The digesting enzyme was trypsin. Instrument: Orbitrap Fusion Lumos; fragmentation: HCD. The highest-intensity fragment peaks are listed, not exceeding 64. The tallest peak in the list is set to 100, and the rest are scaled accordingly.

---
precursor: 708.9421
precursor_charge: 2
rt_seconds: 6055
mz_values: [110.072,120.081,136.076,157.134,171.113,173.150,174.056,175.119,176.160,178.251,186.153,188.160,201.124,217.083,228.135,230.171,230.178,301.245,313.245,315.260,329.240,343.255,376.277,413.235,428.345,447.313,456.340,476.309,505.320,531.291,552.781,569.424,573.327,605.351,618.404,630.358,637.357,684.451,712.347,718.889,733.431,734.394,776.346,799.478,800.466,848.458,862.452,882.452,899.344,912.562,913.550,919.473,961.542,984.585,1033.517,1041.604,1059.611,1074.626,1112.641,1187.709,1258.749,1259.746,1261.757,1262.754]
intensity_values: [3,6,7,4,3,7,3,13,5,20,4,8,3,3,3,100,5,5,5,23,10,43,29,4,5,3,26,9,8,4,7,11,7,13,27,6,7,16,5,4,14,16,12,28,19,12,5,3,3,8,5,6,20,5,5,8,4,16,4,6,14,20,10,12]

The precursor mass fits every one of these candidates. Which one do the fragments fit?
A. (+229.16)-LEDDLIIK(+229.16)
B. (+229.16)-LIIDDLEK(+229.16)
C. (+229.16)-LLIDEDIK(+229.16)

Answer B: (+229.16)-LIIDDLEK(+229.16). Totals of matched b and y ions: 4 for A, 14 for B and 10 for C.

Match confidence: secure, 99%
Annotated peaks:
- y1, 376.277
- y2, 505.320
- y3, 618.404
- y4, 733.431
- y5, 848.458
- y6, 961.542
- y7, 1074.626
- b1, 343.255
- b2, 456.340
- b3, 569.424
- b4, 684.451
- b5, 799.478
- b6, 912.562
- b7, 1041.604
- a1, 315.260
- a2, 428.345
- whole tag, 230.171